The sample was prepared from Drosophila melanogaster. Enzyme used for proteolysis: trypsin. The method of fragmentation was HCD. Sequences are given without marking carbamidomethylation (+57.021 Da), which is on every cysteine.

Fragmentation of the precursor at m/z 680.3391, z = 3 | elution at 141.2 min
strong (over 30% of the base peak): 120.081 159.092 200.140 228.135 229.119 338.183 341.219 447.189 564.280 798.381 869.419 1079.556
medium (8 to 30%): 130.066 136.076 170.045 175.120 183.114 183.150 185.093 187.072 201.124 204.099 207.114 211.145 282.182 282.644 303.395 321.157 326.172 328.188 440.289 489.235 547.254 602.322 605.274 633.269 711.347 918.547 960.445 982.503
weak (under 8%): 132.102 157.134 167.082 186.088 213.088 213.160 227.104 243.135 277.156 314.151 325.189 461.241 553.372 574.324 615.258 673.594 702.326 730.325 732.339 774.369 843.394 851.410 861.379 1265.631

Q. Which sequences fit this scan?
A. LDVPSFDWPIASFPEYR, 0.99

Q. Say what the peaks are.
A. {"y7": 869.419, "y4": 564.280, "y9": 1079.556, "y6": 798.381, "internal PSFD": 447.189, "b2": 229.119, "immonium F": 120.081, "immonium W": 159.092, "y2": 338.183, "y8": 982.503, "immonium Y": 136.076, "internal PI-CO": 183.150, "internal PSFDW": 633.269, "y5": 711.347, "a2": 201.124, "y4-NH3": 547.254, "y1": 175.120, "internal PI": 211.145, "b8": 960.445, "b3": 328.188, "internal PS": 185.093, "y2-NH3": 321.157, "internal PIA": 282.182, "y4 2+": 282.644, "y10": 1265.631, "y7-H2O": 851.410, "internal PE": 227.104, "internal PS-H2O": 167.082, "b7": 774.369, "internal PSFDWP": 730.325}

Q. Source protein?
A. (S)-3-amino-2-methylpropionate transaminase (Gabat, Q8MYV0), residues 224 to 240 (shared; other genes: 1).

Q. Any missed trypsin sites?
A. No, none.